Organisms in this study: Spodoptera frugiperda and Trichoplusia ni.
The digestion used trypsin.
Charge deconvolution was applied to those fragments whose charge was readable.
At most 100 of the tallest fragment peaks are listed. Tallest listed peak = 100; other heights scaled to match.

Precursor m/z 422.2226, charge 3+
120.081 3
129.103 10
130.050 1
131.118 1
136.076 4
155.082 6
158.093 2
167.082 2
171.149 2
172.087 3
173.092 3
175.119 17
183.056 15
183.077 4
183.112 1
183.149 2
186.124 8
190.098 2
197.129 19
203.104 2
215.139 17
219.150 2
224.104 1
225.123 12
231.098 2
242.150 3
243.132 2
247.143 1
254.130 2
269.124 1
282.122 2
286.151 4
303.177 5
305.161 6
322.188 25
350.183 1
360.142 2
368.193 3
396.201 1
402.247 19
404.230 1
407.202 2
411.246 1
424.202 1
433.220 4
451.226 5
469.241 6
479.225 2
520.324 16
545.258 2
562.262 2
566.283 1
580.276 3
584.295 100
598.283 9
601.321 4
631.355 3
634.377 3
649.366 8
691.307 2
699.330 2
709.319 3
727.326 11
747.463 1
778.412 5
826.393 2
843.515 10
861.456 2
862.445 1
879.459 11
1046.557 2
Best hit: EAGKTEEVVFR
Confidence: near certain
Intensity explained: 32%
Bond coverage: 6 of 10
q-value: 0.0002
Marked peaks:
imm(F) 120.08
y1-NH3 158.09
a2 173.09
y1 175.12
b2-H2O 183.08
y2-NH3 305.16
y2 322.19
int. TEE 360.14
b4-H2O 368.19
y3-NH3 404.23
b5-H2O 469.24
y4 520.32
b6-H2O 598.28
y5-H2O 631.36
y5 649.37
b7-H2O 727.33
y6 778.41
b8-H2O 826.39
y7-H2O 861.46
y7 879.46
y9-H2O 1046.56